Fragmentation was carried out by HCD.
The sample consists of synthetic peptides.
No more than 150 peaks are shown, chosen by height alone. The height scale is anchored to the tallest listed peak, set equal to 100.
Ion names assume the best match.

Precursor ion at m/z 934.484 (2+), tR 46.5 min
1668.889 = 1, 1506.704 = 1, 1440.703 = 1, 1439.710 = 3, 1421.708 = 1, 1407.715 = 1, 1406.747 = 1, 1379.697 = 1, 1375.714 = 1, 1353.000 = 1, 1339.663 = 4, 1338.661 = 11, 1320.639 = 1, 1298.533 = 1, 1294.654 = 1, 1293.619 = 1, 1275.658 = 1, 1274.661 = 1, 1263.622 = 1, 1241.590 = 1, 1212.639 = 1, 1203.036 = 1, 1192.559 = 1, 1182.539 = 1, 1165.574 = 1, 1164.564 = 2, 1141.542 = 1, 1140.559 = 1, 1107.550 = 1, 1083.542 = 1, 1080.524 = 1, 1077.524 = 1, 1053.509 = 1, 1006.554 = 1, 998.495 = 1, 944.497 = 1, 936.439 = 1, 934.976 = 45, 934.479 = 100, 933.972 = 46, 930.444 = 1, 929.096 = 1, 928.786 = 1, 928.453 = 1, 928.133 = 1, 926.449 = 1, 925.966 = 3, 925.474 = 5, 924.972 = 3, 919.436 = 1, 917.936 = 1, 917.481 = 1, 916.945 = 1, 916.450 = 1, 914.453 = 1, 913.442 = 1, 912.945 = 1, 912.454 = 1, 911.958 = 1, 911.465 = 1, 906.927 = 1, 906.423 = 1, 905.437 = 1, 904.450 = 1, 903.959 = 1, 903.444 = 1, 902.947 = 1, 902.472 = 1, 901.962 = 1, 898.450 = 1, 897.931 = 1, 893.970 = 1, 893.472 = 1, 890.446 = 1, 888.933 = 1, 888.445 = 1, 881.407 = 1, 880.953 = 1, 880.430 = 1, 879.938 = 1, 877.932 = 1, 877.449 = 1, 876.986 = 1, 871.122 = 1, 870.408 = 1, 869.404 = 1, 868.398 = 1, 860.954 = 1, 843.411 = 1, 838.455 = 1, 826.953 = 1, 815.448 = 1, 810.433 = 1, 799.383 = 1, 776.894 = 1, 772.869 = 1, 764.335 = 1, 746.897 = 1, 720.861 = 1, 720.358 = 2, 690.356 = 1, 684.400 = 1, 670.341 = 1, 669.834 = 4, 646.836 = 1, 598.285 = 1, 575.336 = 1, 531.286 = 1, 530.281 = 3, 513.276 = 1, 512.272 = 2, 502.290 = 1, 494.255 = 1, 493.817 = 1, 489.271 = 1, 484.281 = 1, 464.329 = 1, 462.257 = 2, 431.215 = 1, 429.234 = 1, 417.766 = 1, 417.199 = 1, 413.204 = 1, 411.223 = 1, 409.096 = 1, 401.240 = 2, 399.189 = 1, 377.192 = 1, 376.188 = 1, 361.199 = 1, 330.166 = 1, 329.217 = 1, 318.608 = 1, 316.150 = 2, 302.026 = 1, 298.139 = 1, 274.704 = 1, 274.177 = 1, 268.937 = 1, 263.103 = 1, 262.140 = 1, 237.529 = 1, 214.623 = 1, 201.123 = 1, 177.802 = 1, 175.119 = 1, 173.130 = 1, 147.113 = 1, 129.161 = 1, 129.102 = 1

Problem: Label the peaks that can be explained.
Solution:
175.119	y1
263.103	b2
329.217	int(LSK)
376.188	b3
377.192	b3 iso1
489.271	b4
646.836	y11 2+
669.834	b12 2+
670.341	b12 2+ iso1
684.400	y6
690.356	y12 2+
746.897	y13 2+
815.448	y7
876.986	y15 2+
925.474	parent-H2O 2+
944.497	y8
1053.509	b9
1107.550	y9
1164.564	y10
1165.574	y10 iso1
1263.622	b11-H2O
1274.661	y11-H2O
1275.658	y11-H2O iso1
1320.639	b12-H2O
1338.661	b12
1339.663	b12 iso1
1379.697	y12

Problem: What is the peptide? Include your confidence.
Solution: DFILSKGYEMPGIIER (prob. 0.98)